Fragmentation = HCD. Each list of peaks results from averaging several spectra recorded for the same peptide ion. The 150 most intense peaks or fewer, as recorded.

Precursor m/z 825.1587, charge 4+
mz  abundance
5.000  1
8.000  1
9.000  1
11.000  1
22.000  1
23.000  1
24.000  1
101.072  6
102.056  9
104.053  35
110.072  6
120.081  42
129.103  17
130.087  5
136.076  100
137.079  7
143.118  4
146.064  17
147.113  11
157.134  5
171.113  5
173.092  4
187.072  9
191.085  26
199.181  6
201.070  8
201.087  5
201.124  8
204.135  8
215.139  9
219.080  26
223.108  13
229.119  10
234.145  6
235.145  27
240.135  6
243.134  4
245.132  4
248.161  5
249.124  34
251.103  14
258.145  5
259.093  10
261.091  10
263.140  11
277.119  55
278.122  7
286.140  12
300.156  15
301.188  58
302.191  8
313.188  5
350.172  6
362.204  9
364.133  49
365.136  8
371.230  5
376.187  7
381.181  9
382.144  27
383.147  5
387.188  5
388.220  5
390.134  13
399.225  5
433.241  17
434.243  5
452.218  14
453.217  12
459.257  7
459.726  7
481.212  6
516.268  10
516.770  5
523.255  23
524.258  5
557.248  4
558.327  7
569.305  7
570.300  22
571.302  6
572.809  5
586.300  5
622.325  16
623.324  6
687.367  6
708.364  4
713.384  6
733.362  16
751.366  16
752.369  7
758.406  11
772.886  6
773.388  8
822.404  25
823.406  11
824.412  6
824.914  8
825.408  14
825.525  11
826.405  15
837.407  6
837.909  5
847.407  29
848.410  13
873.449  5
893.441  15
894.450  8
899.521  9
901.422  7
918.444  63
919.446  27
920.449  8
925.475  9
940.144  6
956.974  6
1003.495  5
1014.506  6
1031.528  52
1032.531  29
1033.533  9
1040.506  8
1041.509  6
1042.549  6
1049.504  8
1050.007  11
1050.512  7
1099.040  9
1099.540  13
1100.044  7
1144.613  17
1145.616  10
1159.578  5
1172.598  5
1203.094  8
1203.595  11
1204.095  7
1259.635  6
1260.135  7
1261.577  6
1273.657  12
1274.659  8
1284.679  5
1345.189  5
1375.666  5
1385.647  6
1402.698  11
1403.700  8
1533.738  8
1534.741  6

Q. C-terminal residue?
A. K (lysine).

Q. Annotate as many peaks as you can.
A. [(147.11, "y1"), (248.16, "y2"), (362.20, "y3"), (433.24, "y4"), (570.30, "y5"), (733.36, "y6"), (847.41, "y7"), (918.44, "y8"), (459.73, "y8++"), (1031.53, "y9"), (516.27, "y9++"), (1144.61, "y10"), (572.81, "y10++"), (1273.66, "y11"), (1402.70, "y12"), (1533.74, "y13"), (873.45, "y15++"), (1159.58, "y20++"), (773.39, "y20+++"), (1203.09, "y21++"), (1259.64, "y22++"), (219.08, "b2"), (382.14, "b3"), (481.21, "b4"), (893.44, "b8"), (129.10, "y1-H2O"), (130.09, "y1-NH3"), (173.09, "y3-NH3++"), (901.42, "y8-NH3"), (1014.51, "y9-NH3"), (201.07, "b2-H2O"), (364.13, "b3-H2O"), (1049.50, "b10-H2O"), (191.09, "a2"), (453.22, "a4"), (143.12, "internal GL-CO"), (171.11, "internal GL"), (187.07, "internal EG"), (201.12, "internal LS"), (215.14, "internal EI-CO"), (223.11, "internal SY-CO"), (229.12, "internal VE"), (235.15, "internal YV-CO"), (243.13, "internal EI"), (245.13, "internal LM"), (251.10, "internal SY"), (259.09, "internal EE"), (261.09, "internal ME"), (263.14, "internal YV"), (286.14, "internal VEG"), (300.16, "internal EGL"), (350.17, "internal SYV"), (371.23, "internal GLLS"), (390.13, "internal MEE"), (399.23, "internal VEGL"), (101.07, "Imm-Q"), (102.06, "Imm-E"), (104.05, "Imm-M"), (110.07, "Imm-H"), (136.08, "Imm-Y"), (137.08, "Imm-Y 13C"), (365.14, "b3-H2O 13C"), (383.15, "b3 13C"), (434.24, "y4 13C"), (516.77, "y9++ 13C"), (571.30, "y5 13C"), (848.41, "y7 13C"), (894.45, "b8 13C"), (919.45, "y8 13C"), (920.45, "y8 13C2"), (1032.53, "y9 13C"), (1033.53, "y9 13C2"), (1050.51, "b10-H2O 13C"), (1145.62, "y10 13C"), (1203.60, "y21++ 13C"), (1204.10, "y21++ 13C2"), (1260.14, "y22++ 13C"), (1274.66, "y11 13C"), (1403.70, "y12 13C"), (1534.74, "y13 13C")]

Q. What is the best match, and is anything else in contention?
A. MSYVEGLLSSNQKDVLMEEIIANYHANTK (prob. 99%)

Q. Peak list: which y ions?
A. y1, y2, y3, y4, y5, y6, y7, y8, y9, y10, y11, y12, y13, y15, y20, y21 and y22.